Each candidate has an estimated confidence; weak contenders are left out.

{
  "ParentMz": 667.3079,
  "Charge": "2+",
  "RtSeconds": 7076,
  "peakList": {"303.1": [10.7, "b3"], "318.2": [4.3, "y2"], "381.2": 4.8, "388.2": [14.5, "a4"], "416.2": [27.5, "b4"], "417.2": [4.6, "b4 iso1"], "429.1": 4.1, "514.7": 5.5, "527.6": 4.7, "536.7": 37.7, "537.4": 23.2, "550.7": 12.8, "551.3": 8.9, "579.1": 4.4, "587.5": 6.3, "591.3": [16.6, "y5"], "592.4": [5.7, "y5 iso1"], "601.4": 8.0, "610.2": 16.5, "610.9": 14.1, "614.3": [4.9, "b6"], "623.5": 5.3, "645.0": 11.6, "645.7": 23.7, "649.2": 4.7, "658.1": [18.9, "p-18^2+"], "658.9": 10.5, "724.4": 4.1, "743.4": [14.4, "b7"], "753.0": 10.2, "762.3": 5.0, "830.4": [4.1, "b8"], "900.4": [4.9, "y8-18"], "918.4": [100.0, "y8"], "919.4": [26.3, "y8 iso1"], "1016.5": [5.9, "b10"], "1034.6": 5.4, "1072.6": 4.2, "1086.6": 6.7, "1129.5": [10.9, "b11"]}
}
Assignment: GMNLPTESGELW (99%)
Theoretical neutral mass: 1332.6020 Da | Bonds covered: 7 of 11 | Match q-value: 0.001 | Observed mass: 1332.601 Da | Specificity: one end was not made by the enzyme

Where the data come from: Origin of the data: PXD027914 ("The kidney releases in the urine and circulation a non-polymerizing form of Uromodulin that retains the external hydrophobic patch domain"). The sample material stems from Homo sapiens. Recorded for this sample: method: Orbitrap Fusion Lumos, chymotrypsin digest, CID. Protease for the digest: chymotrypsin. Precursors were fragmented using CID. Fragment m/z values are accurate only to about 0.5.